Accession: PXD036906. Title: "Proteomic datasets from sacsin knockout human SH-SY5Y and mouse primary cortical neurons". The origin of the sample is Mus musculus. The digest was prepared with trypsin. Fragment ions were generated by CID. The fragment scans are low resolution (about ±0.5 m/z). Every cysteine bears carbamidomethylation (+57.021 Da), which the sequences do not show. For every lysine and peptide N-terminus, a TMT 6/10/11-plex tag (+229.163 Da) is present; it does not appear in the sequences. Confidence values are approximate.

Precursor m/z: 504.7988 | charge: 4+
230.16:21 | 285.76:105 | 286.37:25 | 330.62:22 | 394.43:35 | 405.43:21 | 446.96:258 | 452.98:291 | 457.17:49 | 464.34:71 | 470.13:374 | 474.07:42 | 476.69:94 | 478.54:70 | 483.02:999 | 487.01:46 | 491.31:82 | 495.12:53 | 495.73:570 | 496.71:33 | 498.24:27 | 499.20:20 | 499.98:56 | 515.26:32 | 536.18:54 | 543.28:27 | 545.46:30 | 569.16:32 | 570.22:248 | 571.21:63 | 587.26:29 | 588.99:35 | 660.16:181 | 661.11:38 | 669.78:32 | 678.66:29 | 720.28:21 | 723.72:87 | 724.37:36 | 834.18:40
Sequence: DPFAPSSSAKPPK
Conf.: 0.99
Molecular formula: C84[13C]12H153N18[15N]3O25
Intensity explained: 30%
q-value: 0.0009
Fragment ions: y3^2 = 285.76 | y9-18^3 = 446.96 | y9^3 = 452.98 | y10^3 = 476.69 | y6^2 = 543.28 | y3 = 570.22 | b4 = 660.16 | b4+i = 661.11 | b10^2 = 723.72